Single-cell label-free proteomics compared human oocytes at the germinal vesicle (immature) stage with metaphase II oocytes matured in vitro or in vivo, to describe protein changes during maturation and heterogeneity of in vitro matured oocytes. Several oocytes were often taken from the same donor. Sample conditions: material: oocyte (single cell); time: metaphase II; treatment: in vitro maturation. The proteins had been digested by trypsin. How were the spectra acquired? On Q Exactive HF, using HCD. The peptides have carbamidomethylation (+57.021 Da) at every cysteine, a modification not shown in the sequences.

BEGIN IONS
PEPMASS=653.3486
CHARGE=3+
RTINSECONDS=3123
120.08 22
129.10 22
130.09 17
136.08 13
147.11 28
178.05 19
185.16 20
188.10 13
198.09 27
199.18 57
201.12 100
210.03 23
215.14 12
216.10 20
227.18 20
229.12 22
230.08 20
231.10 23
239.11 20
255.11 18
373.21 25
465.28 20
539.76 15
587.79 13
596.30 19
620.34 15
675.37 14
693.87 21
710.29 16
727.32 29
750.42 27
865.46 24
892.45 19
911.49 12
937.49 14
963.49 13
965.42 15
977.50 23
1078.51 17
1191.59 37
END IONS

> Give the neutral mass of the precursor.
Subtract 1.00728 from the m/z and multiply the result by 3: 1957.024 Da.

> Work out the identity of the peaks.
y1 at 147.11, y3 at 373.21, y6 at 675.37, y8 at 911.49, y11(2+) at 620.34, y12(2+) at 693.87, y13(2+) at 750.42, y15(2+) at 865.46, b2 at 229.12, y1-18 at 129.10, y1-17 at 130.09, a2 at 201.12, F immonium at 120.08

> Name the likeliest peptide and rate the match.
DITELFSQLHVSSKPEK
Estimated confidence: 0.99

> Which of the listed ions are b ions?
b2.

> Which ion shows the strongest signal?
For m/z 201.12, the assignment is a2: the first 2 residues (DI), charge 1+, minus CO.

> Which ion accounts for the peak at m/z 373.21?
The m/z 373.21 peak is y3, meaning the last 3 residues (PEK), charge 1+.

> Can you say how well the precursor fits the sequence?
The error is +4.2 ppm relative to the theoretical m/z of 653.3458.